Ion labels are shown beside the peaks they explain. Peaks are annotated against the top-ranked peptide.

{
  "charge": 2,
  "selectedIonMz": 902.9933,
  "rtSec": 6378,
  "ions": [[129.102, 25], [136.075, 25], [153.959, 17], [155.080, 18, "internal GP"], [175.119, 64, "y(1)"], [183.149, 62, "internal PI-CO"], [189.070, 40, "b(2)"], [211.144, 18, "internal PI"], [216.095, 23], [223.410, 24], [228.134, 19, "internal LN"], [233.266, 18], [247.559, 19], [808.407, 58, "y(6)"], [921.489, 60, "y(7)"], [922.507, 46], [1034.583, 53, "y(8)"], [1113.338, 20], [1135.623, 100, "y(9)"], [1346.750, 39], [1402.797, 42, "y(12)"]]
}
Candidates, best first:
* GMLTGPITILNWSFVR - 90%
Mods: none; Formula: C84H133N21O21S; Calculated monoisotopic mass: 1803.9706 Da; Mass error: +0.8 ppm; Taxon: Priestia megaterium; Observed mass: 1803.972 Da; Residues the ladder does not order: G1-M2, L3-T4, G5-I7, N11-V15

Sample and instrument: Species sampled: Priestia megaterium NBRC 15308 = ATCC 14581. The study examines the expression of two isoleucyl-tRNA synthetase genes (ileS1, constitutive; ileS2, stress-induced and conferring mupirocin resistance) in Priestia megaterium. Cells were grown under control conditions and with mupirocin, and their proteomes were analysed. The sample: strain: NBRC 15308 (ATCC 14581). Protease for the digest: trypsin. The spectra were recorded on Q Exactive.